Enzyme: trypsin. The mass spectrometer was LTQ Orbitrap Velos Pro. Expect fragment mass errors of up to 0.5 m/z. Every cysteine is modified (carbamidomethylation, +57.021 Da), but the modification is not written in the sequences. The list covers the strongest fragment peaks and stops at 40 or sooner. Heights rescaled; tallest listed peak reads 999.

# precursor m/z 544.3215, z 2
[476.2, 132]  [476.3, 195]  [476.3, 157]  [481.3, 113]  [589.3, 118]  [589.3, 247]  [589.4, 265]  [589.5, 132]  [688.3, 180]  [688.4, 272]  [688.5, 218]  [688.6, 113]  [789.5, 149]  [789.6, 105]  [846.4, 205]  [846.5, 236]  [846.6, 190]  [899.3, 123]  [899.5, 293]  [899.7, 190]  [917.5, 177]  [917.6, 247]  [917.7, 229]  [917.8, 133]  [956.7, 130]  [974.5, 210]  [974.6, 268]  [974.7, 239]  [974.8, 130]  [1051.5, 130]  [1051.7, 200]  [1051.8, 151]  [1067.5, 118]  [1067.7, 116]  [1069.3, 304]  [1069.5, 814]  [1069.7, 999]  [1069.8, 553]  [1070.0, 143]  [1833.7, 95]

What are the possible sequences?
IGAGTVISIEK
Chance of being right: 99%
Other possibilities: none

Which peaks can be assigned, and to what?
ion	m/z
y_4	476.3
b_6-H2O	481.3
y_5	589.4
y_6	688.4
y_7	789.5
y_8	846.5
y_9-H2O	899.5
y_9	917.6
y_10	974.6

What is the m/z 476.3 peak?
m/z 476.3 = y_4; the last 4 residues (SIEK), charge 1+.

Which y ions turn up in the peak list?
y4, y5, y6, y7, y8, y9 and y10.

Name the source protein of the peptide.
Elongation factor Tu (tuf, Q6MU81, Mycoplasma mycoides), residues 385 to 395.